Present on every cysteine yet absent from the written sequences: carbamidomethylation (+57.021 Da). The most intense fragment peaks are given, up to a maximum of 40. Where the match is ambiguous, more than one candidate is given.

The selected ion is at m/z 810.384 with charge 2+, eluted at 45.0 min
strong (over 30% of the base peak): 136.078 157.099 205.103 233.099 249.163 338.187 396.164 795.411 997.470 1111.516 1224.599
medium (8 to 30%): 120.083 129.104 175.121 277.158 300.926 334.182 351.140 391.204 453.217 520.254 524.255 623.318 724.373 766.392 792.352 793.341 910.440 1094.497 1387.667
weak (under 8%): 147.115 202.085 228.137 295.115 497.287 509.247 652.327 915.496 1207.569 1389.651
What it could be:
#1 TMYLNSDATVADYR	99%
Elemental formula: C69H106N18O25S; Intensity explained: 81%; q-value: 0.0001; Source protein: DRTGG domain-containing protein (RAK27_06340, A0AAW9JXN8); Residues: 201-214; Protein's organism: Carnobacterium maltaromaticum; Observed mass: 1618.753 Da
Assigned peaks: b2 (233.099), y2 (338.187), y10 (1111.516), imm(Y) (136.078), a2 (205.103), b3 (396.164), y9 (997.470), y11 (1224.599), internal-YL-CO (249.163), y7 (795.411), y8 (910.440), y6 (724.373), y4 (524.255), y12 (1387.667), internal-YL (277.158), y1 (175.121), y5 (623.318), y10-NH3 (1094.497), y3 (453.217), internal-YLN (391.204), internal-MY (295.115), internal-LN (228.137), internal-NS (202.085), y11-NH3 (1207.569), b4 (509.247)

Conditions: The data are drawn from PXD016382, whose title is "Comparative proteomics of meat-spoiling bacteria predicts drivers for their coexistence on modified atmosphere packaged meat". Sample conditions: material: bacterial cells; medium: meat simulation medium; time: exponential growth phase. Proteolysis was carried out with trypsin. Instrument used: Q Exactive HF-X. Fragmentation used: HCD.